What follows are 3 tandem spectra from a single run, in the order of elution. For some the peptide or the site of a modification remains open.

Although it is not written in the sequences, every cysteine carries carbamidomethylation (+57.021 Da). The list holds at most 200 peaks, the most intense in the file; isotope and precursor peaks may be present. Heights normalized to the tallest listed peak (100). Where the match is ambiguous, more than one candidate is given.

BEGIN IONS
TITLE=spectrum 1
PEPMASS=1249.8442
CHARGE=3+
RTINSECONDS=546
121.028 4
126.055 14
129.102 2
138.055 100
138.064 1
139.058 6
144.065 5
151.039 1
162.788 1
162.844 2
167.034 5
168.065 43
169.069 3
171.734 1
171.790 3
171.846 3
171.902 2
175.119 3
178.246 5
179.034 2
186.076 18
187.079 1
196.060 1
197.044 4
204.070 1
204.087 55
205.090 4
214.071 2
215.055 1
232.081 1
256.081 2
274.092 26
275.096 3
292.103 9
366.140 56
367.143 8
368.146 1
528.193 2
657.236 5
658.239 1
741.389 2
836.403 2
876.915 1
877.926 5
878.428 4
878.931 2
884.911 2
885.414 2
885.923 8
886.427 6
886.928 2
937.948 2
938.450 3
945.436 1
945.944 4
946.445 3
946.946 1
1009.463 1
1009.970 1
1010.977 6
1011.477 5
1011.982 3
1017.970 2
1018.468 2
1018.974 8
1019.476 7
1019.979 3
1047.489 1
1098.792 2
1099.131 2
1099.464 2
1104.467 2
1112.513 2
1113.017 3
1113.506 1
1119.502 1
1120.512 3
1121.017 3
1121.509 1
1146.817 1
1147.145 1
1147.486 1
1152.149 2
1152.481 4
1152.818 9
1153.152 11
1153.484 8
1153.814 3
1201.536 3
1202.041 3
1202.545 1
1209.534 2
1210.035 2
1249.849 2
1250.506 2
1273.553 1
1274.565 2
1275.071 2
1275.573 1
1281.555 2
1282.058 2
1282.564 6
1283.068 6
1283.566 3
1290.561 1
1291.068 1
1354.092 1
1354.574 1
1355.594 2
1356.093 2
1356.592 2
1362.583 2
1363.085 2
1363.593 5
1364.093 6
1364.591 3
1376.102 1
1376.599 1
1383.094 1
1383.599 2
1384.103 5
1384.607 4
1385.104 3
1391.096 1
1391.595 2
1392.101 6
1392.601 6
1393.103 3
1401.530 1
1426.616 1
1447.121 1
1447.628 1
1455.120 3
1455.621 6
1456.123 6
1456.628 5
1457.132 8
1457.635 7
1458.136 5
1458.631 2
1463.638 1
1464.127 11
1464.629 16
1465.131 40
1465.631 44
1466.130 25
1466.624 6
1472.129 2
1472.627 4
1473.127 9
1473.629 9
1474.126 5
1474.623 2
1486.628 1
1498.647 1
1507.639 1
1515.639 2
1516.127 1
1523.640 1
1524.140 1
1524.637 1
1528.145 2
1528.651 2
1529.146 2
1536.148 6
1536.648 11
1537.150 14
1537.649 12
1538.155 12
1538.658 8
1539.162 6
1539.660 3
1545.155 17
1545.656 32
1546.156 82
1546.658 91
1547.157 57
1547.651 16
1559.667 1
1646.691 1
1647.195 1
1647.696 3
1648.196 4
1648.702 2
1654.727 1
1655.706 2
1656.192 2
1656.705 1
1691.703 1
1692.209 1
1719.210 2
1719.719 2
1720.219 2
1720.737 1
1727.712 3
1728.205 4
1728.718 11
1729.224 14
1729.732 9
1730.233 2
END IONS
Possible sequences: unassigned
Observed mass: 3746.511 Da

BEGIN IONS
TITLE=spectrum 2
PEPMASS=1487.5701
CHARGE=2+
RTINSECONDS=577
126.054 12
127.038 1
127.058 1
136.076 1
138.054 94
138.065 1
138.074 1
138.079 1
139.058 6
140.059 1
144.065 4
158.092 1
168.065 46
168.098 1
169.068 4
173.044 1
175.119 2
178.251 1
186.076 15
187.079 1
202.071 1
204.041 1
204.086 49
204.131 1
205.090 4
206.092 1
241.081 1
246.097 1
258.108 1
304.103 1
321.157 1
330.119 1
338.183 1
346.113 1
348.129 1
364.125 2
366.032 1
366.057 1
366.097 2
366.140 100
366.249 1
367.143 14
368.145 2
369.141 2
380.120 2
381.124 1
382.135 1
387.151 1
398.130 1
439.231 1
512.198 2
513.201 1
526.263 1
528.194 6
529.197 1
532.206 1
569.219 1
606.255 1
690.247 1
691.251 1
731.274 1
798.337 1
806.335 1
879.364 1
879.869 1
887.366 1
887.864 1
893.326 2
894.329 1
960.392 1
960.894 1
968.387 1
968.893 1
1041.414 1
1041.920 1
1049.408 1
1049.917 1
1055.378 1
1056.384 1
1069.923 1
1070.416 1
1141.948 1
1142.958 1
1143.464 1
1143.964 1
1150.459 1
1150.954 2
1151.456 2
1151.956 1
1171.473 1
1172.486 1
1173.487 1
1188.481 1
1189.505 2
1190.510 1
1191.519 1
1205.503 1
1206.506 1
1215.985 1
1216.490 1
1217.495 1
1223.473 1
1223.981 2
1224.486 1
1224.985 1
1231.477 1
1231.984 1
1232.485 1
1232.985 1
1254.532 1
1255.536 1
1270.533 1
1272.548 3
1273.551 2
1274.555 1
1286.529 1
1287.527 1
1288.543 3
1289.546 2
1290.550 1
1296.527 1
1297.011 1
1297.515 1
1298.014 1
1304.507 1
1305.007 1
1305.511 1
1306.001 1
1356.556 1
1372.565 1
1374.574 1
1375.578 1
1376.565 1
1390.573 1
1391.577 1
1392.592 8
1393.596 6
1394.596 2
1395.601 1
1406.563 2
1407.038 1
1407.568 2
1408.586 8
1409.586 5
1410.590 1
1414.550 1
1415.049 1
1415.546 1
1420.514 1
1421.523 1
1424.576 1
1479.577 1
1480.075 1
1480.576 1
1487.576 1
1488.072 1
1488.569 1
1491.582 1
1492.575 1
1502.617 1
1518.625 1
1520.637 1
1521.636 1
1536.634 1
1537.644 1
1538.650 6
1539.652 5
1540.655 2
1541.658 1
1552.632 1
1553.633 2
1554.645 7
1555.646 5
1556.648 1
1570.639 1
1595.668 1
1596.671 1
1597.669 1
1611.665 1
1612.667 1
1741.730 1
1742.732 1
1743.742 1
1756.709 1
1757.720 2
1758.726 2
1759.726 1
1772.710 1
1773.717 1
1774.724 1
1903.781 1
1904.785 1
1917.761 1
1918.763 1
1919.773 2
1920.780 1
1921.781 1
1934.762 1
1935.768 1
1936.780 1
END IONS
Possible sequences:
* EEQYNSTYR plus an N-glycan near 1785 Da; its composition is open (prob. 0.90)
Observed mass: 2973.126 Da
Fragment assignments:
| m/z | ion |
|---|---|
| 366.14 | oxonium HexHexNAc |
| 138.05 | oxonium HexNAc fragment |
| 204.09 | oxonium HexNAc |
| 168.07 | oxonium HexNAc-2H2O |
| 186.08 | oxonium HexNAc-H2O |
| 367.14 | oxonium HexHexNAc+i |
| 1392.59 | Y1 |
| 528.19 | oxonium Hex2HexNAc |
| 1393.60 | Y1+i |
| 205.09 | oxonium HexNAc+i |
| 144.07 | oxonium HexNAc fragment |
| 169.07 | oxonium HexNAc-2H2O+i |
| 369.14 | b3-18 |
| 1394.60 | Y1+2i |
| 1757.72 | Y3 |
| 368.15 | oxonium HexHexNAc+2i |
| 1189.51 | Y0 |
| 175.12 | y1 |
| 1758.73 | Y3+i |
| 1919.77 | Y4 |
| 1920.78 | Y4+i |
| 529.20 | oxonium Hex2HexNAc+i |
| 187.08 | oxonium HexNAc-H2O+i |
| 1595.67 | Y2 |
| 1190.51 | Y0+i |
| 1596.67 | Y2+i |
| 387.15 | b3 |
| 1488.07 | p^2+i |
| 1487.58 | p^2 |
| 1759.73 | Y3+2i |
| 206.09 | oxonium HexNAc+2i |
| 1921.78 | Y4+2i |
| 1395.60 | Y1+3i |
| 1488.57 | p^2+2i |
| 258.11 | internal EQ |
| 1597.67 | Y2+2i |
| 1191.52 | Y0+2i |

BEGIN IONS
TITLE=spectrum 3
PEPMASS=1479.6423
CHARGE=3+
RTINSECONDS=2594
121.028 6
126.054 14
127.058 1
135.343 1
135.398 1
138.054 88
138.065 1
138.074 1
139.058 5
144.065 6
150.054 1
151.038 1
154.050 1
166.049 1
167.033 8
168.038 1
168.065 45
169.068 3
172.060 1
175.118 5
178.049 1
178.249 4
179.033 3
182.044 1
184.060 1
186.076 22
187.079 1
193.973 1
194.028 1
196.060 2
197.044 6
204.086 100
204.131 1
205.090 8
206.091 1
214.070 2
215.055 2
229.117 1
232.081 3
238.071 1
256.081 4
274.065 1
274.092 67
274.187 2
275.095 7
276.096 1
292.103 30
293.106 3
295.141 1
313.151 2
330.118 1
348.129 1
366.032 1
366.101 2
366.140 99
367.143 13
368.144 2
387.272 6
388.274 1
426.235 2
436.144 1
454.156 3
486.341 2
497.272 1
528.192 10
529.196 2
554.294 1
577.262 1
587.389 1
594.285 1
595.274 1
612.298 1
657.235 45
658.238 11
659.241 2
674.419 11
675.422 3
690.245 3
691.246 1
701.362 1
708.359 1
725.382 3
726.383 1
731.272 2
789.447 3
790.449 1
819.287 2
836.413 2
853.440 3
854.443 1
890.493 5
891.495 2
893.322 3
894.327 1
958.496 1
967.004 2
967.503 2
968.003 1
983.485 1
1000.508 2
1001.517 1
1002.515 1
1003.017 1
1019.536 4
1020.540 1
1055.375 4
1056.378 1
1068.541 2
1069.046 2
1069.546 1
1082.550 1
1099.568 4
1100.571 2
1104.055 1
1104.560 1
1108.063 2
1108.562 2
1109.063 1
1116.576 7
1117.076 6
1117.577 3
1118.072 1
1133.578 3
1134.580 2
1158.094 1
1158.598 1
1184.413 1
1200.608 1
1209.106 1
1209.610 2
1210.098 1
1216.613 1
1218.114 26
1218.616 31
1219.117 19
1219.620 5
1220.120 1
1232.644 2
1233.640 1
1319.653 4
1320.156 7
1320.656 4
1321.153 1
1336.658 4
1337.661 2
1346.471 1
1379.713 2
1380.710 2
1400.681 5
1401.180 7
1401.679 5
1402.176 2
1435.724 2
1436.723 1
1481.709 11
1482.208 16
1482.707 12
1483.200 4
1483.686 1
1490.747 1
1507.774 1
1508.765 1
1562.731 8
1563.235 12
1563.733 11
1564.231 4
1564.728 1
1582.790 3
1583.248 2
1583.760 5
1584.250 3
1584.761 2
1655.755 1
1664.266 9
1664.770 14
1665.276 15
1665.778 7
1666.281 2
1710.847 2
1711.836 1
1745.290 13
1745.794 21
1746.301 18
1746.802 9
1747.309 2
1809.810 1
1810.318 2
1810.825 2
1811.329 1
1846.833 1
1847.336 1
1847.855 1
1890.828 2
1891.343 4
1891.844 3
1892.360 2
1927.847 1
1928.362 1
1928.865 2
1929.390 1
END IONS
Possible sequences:
* LDAPTNLQFVN(+2204.77)ETDSTVLVR (prob. 0.90)
Modified residues: an N-glycan of composition HexNAc4Hex5NeuAc2 on N11
Observed mass: 4435.905 Da
Fragment assignments:
| m/z | ion |
|---|---|
| 204.09 | oxonium HexNAc |
| 366.14 | oxonium HexHexNAc |
| 138.05 | oxonium HexNAc fragment |
| 274.09 | oxonium NeuAc-H2O |
| 168.07 | oxonium HexNAc-2H2O |
| 657.24 | oxonium HexHexNAcNeuAc |
| 1218.62 | Y1^2+i |
| 292.10 | oxonium NeuAc |
| 1218.11 | Y1^2 |
| 186.08 | oxonium HexNAc-H2O |
| 1219.12 | Y1^2+2i |
| 1482.21 | Y4^2+i |
| 367.14 | oxonium HexHexNAc+i |
| 1482.71 | Y4^2+2i |
| 1563.24 | Y5^2+i |
| 1481.71 | Y4^2 |
| 674.42 | y6 |
| 1563.73 | Y5^2+2i |
| 658.24 | oxonium HexHexNAcNeuAc+i |
| 528.19 | oxonium Hex2HexNAc |
| 1562.73 | Y5^2 |
| 205.09 | oxonium HexNAc+i |
| 1116.58 | Y0^2 |
| 1320.16 | Y2^2+i |
| 1401.18 | Y3^2+i |
| 275.10 | oxonium NeuAc-H2O+i |
| 1117.08 | Y0^2+i |
| 387.27 | y3 |
| 144.07 | oxonium HexNAc fragment |
| 1219.62 | Y1^2+3i |
| 139.06 | oxonium HexNAc fragment+i |
| 1401.68 | Y3^2+2i |
| 175.12 | y1 |
| 1400.68 | Y3^2 |
| 890.49 | y8 |
| 1483.20 | Y4^2+3i |
| 1564.23 | Y5^2+3i |
| 1319.65 | Y2^2 |
| 1099.57 | b10 |
| 1320.66 | Y2^2+2i |
| 1019.54 | y9 |
| 1117.58 | Y0^2+2i |
| 725.38 | b7 |
| 169.07 | oxonium HexNAc-2H2O+i |
| 675.42 | y6+i |
| 789.45 | y7 |
| 1133.58 | y10 |
| 853.44 | b8 |
| 293.11 | oxonium NeuAc+i |
| 313.15 | internal PTN |
| 1379.71 | y12 |
| 659.24 | oxonium HexHexNAcNeuAc+2i |
| 967.00 | y17^2 |
| 967.50 | y17^2+i |
| 274.19 | y2 |
| 891.50 | y8+i |
| 426.24 | internal PTNL |
| 1000.51 | b9 |
| 529.20 | oxonium Hex2HexNAc+i |
| 1232.64 | y11 |
| 486.34 | y4 |
| 368.14 | oxonium HexHexNAc+2i |
| 1402.18 | Y3^2+3i |
| 836.41 | b8-17 |
| 1100.57 | b10+i |
| 1134.58 | y10+i |
| 1380.71 | y12+i |
| 554.29 | internal PTNLQ |
| 1020.54 | y9+i |
| 187.08 | oxonium HexNAc-H2O+i |
| 595.27 | b6-17 |
| 854.44 | b8+i |
| 612.30 | b6 |
| 587.39 | y5 |
| 1001.52 | b9+i |
| 1082.55 | b10-17 |
| 708.36 | b7-17 |
| 1507.77 | y13 |
| 1002.52 | b9+2i |
| 1233.64 | y11+i |
| 790.45 | y7+i |
| 701.36 | internal PTNLQF |
| 295.14 | internal PTN-18 |
| 1508.77 | y13+i |
| 1118.07 | Y0^2+3i |
| 1321.15 | Y2^2+3i |
| 726.38 | b7+i |
| 388.27 | y3+i |
| 206.09 | oxonium HexNAc+2i |
| 968.00 | y17^2+2i |
| 276.10 | oxonium NeuAc-H2O+2i |

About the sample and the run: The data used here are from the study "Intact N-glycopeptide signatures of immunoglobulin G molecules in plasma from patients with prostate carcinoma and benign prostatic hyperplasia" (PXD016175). The sample: organism: Homo sapiens; material: blood plasma, purified IgG; clinical group: prostate carcinoma; extract: HILIC N-glycopeptide enrichment. The protease here was trypsin. MS/MS on Orbitrap Fusion Lumos, fragmentation by HCD.